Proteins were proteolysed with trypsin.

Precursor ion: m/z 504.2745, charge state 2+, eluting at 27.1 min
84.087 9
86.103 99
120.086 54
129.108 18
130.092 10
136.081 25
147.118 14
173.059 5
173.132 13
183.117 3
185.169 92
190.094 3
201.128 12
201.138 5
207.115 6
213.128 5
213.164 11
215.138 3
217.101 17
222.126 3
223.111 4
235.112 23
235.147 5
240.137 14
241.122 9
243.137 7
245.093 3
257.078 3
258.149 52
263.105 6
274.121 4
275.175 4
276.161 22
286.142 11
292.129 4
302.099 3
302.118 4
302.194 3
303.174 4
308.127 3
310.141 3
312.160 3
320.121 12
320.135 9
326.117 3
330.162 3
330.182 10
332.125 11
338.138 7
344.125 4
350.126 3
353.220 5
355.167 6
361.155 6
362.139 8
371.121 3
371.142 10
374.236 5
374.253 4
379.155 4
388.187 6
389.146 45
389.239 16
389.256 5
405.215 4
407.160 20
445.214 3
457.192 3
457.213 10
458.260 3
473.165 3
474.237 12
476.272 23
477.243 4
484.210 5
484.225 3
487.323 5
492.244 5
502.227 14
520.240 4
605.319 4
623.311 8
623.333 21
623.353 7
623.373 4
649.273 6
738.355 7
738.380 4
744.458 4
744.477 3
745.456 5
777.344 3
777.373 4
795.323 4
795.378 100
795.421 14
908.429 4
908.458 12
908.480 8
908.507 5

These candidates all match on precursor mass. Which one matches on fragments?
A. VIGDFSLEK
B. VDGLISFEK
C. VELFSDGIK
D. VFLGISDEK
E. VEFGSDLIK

Option A, VIGDFSLEK. Matches among the b and y ions: 9 for A, 4 for B, 2 for C, 3 for D and 3 for E.

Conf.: 0.99
Ions assigned: y(7) at 795.38; a(2) at 185.17; y(2)-H2O at 258.15; y(4) at 476.27; y(2) at 276.16; y(5) at 623.33; int GDFS at 407.16; y(3) at 389.24; y(1) at 147.12; int GDF at 320.12; b(2) at 213.16; int IGD at 286.14; y(8) at 908.48; y(6) at 738.36; y(5)-H2O at 605.32; y(7)-H2O at 777.37; y(5)-H2O^2 at 303.17; y(4)-H2O at 458.26; int SLE-H2O at 312.16; int SLE at 330.16